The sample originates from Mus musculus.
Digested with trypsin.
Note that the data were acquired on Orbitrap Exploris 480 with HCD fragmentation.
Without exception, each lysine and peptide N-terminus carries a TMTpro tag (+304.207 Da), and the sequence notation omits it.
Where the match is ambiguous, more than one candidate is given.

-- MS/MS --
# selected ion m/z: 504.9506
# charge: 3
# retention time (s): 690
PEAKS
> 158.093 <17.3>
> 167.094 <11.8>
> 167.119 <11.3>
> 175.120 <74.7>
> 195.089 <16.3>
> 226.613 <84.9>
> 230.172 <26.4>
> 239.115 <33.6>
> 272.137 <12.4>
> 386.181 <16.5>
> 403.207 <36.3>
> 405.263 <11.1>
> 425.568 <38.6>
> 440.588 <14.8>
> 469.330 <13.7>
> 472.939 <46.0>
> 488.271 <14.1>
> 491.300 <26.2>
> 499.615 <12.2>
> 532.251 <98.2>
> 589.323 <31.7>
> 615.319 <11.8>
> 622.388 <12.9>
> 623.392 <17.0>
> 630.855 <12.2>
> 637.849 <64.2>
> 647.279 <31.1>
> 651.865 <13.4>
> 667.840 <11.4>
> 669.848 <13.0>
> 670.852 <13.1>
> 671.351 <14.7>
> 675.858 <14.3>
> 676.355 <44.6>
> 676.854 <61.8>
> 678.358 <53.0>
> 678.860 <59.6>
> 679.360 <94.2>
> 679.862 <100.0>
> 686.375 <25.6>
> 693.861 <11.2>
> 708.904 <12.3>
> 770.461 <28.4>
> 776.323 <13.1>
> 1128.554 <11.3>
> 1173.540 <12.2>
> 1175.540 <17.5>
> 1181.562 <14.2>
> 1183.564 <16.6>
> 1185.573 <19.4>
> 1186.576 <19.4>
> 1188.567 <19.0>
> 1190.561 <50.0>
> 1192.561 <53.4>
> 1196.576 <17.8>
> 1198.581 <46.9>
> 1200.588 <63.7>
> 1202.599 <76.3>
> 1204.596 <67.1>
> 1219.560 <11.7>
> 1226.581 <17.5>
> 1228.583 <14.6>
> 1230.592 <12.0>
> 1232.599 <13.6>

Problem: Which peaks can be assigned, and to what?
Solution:
y1: 175.120
y3: 403.207
y4: 532.251
y5: 647.279
y6: 776.323
b3(2+): 491.300
y1-17: 158.093
y2-17: 272.137
y3-17: 386.181

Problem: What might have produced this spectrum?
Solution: KEDENNR
Certainty: 99%
Runners-up: none in contention